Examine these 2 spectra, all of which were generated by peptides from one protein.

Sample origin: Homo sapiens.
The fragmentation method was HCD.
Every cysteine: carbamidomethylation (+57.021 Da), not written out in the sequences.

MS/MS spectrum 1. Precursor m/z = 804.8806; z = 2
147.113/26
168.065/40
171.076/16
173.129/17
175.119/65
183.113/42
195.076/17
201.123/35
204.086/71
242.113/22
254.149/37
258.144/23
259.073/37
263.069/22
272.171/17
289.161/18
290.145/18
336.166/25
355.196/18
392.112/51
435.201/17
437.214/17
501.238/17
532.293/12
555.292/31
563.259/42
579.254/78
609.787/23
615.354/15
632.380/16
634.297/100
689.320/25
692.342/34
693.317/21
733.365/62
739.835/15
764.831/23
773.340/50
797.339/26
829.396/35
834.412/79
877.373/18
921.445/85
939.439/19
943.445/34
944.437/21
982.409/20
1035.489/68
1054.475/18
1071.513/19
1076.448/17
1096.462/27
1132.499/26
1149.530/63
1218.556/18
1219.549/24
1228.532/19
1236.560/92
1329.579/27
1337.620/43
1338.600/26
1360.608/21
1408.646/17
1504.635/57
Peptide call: LSATSNNSTVACIDR [very likely]
Fragment annotation: [(175.119, "y1"), (290.145, "y2"), (563.259, "y4"), (634.297, "y5"), (733.365, "y6"), (834.412, "y7"), (921.445, "y8"), (1035.489, "y9"), (1149.530, "y10"), (1236.560, "y11"), (1337.620, "y12"), (1408.646, "y13"), (201.123, "b2"), (1132.499, "y10-NH3"), (1218.556, "y11-H2O"), (739.835, "y14-NH3^2+"), (183.113, "b2-H2O"), (254.149, "b3-H2O"), (355.196, "b4-H2O"), (173.129, "a2"), (1219.549, "y11-H2O 13C")]

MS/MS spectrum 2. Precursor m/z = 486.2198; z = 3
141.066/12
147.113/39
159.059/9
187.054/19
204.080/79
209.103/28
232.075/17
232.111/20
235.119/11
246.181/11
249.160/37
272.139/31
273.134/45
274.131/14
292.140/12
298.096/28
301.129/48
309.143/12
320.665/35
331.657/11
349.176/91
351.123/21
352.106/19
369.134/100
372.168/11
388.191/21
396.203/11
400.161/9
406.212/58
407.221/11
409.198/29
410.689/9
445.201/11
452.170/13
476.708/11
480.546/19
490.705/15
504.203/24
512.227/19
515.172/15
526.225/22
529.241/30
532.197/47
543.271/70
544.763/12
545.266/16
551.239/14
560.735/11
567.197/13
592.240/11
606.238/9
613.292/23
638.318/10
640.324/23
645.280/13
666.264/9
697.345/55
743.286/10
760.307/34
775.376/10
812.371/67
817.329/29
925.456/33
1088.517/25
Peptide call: CAHYIDGPHCVK [near certain]
Fragment annotation: [(147.113, "y1"), (246.181, "y2"), (406.212, "y3"), (543.271, "y4"), (272.139, "y4^2+"), (640.324, "y5"), (320.665, "y5^2+"), (697.345, "y6"), (349.176, "y6^2+"), (812.371, "y7"), (925.456, "y8"), (1088.517, "y9"), (544.763, "y9^2+"), (613.292, "y10^2+"), (409.198, "y10^3+"), (232.075, "b2"), (369.134, "b3"), (532.197, "b4"), (645.280, "b5"), (760.307, "b6"), (817.329, "b7"), (526.225, "b9^2+"), (606.238, "b10^2+"), (351.123, "b3-H2O"), (400.161, "b7-H2O^2+"), (204.080, "a2"), (504.203, "a4"), (480.546, "precursor-NH3^3+"), (209.103, "int AH"), (235.119, "int PH"), (273.134, "int HY-CO"), (292.140, "int GPH"), (298.096, "int HC"), (301.129, "int HY"), (372.168, "int AHY"), (452.170, "int GPHC"), (529.241, "int HYID")]

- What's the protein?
  Epidermal growth factor receptor (EGFR, P00533).

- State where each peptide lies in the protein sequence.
  CAHYIDGPHCVK (582-593), LSATSNNSTVACIDR (1038-1052).

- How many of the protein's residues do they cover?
  27/1210 residues (2%).